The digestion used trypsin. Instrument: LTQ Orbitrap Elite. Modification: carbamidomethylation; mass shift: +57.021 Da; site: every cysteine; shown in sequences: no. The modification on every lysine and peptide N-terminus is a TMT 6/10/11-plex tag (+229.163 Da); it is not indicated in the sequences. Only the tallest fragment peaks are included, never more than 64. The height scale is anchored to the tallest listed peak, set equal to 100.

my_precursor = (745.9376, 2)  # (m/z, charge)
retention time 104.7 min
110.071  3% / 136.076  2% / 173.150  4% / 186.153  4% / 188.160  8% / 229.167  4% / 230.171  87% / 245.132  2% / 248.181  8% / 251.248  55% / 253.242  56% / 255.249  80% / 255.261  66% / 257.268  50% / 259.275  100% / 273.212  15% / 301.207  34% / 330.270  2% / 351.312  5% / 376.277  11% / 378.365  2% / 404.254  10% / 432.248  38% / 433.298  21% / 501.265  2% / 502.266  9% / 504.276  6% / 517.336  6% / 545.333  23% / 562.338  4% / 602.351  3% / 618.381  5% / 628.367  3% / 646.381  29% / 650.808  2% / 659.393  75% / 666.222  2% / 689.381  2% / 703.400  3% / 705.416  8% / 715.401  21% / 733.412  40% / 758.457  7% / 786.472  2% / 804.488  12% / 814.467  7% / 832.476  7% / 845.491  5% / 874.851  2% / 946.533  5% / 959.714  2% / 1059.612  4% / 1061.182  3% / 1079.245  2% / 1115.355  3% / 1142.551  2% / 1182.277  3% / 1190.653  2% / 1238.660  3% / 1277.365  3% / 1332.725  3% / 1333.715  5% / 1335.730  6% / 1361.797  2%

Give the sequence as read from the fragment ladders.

Neutral mass 1489.861 Da (precursor m/z 745.9376, 2+).

The y ions, taken from the C-terminus, build up from water plus a proton (19.018):
y1 376.277: +357.259 = K(+229.16)
y2 433.298: +57.021 = G
y3 562.338: +129.040 = E
y4 659.393: +97.055 = P
y5 758.457: +99.064 = V
y6 845.491: +87.034 = S
y7 946.533: +101.042 = T
y8 1059.612: +113.079 = L/I
y9 1190.653: +131.041 = M
Final y -> MH+: 300.21 = A with the terminal +229.16

Starting from a proton (1.007), the b series reads from the N-terminus:
b1 301.207: +300.200 = A with the terminal +229.16
b2 432.248: +131.041 = M
b3 545.333: +113.085 = L/I
b4 646.381: +101.048 = T
b5 733.412: +87.031 = S
b6 832.476: +99.064 = V

The spectrum matches AMLTSVPEGK, whose calculated mass is 1489.858 Da. These steps cannot tell L from I.

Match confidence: very high
Fragment ions: 376.277 [y1], 433.298 [y2], 562.338 [y3], 659.393 [y4], 758.457 [y5], 845.491 [y6], 946.533 [y7], 1059.612 [y8], 1190.653 [y9], 301.207 [b1], 432.248 [b2], 545.333 [b3], 646.381 [b4], 733.412 [b5], 832.476 [b6], 628.367 [b4-H2O], 715.401 [b5-H2O], 814.467 [b6-H2O], 273.212 [a1], 404.254 [a2], 517.336 [a3], 618.381 [a4], 705.416 [a5], 804.488 [a6], 230.171 [cleaved tag]